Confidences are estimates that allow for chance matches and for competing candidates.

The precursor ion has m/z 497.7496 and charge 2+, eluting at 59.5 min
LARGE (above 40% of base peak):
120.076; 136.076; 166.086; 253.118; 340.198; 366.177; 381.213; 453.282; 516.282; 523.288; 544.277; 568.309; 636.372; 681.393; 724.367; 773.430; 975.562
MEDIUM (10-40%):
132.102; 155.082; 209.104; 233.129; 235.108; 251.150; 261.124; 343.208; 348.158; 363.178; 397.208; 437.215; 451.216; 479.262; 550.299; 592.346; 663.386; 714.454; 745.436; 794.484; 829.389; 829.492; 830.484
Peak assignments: 136.076 immonium Y | 166.086 y1 | 233.129 a2 | 235.108 y2-18 | 253.118 y2 | 261.124 b2 | 348.158 b3 | 381.213 int. PSPV | 451.216 y4 | 516.282 a5 | 544.277 b5 | 724.367 b7-18
Candidates, best first: {"YPSPVPTSF": "99%"}
Calculated monoisotopic mass: 993.4807 Da; Mass error: +3.9 ppm; Matched intensity: 32%; Backbone bonds with an ion: 5 of 8; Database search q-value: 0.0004
Further peaks fit a co-eluting peptide: QALLDLHAL (2+, m/z 497.29): 132.102 y1 | 340.198 y3 | 453.282 y4 | 568.309 y5 | 681.393 y6

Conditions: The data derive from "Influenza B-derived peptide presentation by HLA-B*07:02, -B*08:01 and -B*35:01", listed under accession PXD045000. Taxonomy: Homo sapiens. Sample conditions: strain: C1R.B*35:01; material: B-lymphoblastoid cells; genotype: transfected with HLA-B*35:01; treatment: uninfected; extract: HLA class I peptides immunopurified with W6/32 antibody; fraction: pool 9. Note that the peptides were measured with no protease digestion. The measurements were made on Q Exactive.